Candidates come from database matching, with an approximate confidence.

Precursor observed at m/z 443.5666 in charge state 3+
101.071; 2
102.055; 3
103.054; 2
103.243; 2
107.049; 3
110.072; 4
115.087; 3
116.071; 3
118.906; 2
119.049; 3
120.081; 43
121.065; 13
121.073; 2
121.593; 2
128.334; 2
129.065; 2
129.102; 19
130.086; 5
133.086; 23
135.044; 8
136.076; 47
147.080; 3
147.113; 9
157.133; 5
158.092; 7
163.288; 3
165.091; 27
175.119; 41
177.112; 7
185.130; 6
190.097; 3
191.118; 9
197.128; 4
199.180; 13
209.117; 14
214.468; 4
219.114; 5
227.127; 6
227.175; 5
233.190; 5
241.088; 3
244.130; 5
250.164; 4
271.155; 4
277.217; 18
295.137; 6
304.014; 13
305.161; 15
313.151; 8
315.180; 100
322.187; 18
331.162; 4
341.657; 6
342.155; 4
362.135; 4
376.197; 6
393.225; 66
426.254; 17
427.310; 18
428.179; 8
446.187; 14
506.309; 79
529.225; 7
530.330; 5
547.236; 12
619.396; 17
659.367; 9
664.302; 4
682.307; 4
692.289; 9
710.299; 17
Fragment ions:
imm. F	120.081
imm. Y	136.076
int(LA-CO)	157.133
y1-NH3	158.092
y1	175.119
int(LA)	185.130
int(AF-CO)	191.118
int(LL-CO)	199.180
int(AF)	219.114
int(LL)	227.175
int(KD)	244.130
y2-NH3	305.161
b3-H2O	313.151
y2	322.187
b3	331.162
y3-NH3	376.197
y3	393.225
b4-H2O	428.179
b4	446.187
y4	506.309
b5-H2O	529.225
b5	547.236
y5	619.396
a6	682.307
b6-H2O	692.289
b6	710.299
Candidates:
1. DSKDTYLLAFR, confident, 98%
Modifications: none
Chemical formula: C60H93N15O19
Calculated monoisotopic mass: 1327.6772 Da
Precursor error: +0.6 ppm
Cleavages seen: 8 of 10
Precursor neutral mass: 1327.678 Da
Order not fixed by the main ion series: D1-K3

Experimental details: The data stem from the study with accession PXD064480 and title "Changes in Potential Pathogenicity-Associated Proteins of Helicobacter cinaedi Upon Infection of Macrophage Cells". Origin (species): Helicobacter cinaedi CCUG 18818 = ATCC BAA-847. Conditions of this sample: strain: ATCC BAA-847. The digest was prepared with trypsin. The measurements were made on Q Exactive HF.